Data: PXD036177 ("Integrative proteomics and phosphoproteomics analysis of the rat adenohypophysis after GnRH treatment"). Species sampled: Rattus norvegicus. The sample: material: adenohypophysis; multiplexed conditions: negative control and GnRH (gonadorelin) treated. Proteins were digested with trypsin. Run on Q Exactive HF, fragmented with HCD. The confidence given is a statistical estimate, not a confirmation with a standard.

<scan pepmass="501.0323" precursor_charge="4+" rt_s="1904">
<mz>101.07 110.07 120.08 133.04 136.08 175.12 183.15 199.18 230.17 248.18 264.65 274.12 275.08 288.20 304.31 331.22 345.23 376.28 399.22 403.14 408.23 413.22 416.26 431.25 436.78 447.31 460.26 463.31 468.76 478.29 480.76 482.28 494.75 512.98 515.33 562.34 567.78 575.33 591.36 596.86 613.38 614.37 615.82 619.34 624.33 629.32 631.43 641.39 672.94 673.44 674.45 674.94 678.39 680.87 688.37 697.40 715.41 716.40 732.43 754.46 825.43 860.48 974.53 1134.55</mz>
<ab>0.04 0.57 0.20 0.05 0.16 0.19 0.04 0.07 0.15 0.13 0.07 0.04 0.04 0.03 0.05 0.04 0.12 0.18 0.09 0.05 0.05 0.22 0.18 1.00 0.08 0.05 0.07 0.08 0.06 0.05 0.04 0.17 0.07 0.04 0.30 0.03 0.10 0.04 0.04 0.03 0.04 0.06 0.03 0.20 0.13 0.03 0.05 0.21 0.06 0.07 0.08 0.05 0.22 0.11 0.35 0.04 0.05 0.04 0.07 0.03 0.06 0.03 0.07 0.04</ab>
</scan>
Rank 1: (tmt)-SNPLILC(cam)NQIHHGLR
Posterior probability: 0.99
Molecular formula: C84[13C]4H146N27[15N]O23S | Error: +3.0 ppm | Bond coverage: 12 of 14 | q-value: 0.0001 | Organism: Rattus norvegicus | Precursor neutral mass: 2000.100 Da | Residues whose order the peaks leave open: S1-N2, P3-L4
Ion assignments: y1 = 175.12 | y2 = 288.20 | y3 = 345.23 | y4 = 482.28 | y5 = 619.34 | y6 = 732.43 | y7 = 860.48 | y8 = 974.53 | y9 = 1134.55 | y9++ = 567.78 | y10++ = 624.33 | y11++ = 680.87 | b2 = 431.25 | b4 = 641.39 | b5 = 754.46 | y6-NH3 = 715.41 | y10-NH3++ = 615.82 | int(LC(cam)) = 274.12 | int(C(cam)N) = 275.08 | int(C(cam)NQ) = 403.14 | Imm-Q = 101.07 | Imm-H = 110.07 | Imm-C(cam) = 133.04 | tag ion = 230.17